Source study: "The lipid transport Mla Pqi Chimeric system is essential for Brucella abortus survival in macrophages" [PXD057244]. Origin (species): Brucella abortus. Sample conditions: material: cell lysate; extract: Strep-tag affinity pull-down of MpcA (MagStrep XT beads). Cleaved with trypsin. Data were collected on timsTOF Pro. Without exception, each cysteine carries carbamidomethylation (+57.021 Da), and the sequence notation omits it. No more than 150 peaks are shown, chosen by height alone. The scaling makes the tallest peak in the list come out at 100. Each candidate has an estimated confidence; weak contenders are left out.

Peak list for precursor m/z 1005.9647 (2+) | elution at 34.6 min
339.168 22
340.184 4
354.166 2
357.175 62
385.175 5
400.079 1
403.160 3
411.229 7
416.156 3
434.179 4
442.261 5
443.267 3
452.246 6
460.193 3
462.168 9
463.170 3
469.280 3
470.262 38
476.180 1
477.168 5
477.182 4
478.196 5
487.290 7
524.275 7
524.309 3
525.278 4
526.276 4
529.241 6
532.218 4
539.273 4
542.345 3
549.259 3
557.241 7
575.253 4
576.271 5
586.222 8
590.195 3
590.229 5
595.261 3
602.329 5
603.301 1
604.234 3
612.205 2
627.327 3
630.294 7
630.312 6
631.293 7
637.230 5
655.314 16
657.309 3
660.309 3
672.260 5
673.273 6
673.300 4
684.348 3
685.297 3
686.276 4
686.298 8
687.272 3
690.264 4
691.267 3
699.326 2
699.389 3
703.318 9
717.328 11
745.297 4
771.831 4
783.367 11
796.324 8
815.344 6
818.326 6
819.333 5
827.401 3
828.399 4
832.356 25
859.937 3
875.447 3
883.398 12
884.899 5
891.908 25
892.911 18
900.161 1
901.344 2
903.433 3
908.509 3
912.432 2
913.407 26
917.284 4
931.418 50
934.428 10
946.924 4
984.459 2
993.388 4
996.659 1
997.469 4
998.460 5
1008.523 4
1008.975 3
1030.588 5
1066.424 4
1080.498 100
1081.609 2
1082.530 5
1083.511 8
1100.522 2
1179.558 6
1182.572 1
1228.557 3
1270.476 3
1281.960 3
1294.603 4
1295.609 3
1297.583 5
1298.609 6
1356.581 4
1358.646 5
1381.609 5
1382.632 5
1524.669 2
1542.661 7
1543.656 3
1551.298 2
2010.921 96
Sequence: EVQICSDVPAEQMDYVK (high)
Elemental formula: C85H135N21O31S2
Precursor error: +3.7 ppm
Cleavages seen: 11 of 16
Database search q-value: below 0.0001
Organism: Brucella abortus
Measured neutral mass: 2009.915 Da
Order not shown by the fragments: E1-V2, P9-A10, D14-K17
Labelled peaks:
339.168	b3-H2O
357.175	b3
452.246	b4-H2O
462.168	int. CSDV
463.170	int. CSDV isotope
470.262	b4
476.180	int. ICSD
524.275	y4
525.278	y4 isotope
557.241	int. PAEQM
630.294	b5
655.314	y5
699.326	b6-H2O
717.328	b6
783.367	y6
832.356	b7
883.398	y15-NH3 2+
891.908	y15 2+
903.433	a8
912.432	y7
913.407	b8-H2O
931.418	b8
997.469	precursor-NH3 2+
1080.498	y9
1179.558	y10
1228.557	b11
1294.603	y11
1295.609	y11 isotope
1381.609	y12
1524.669	y13-NH3
2010.921	precursor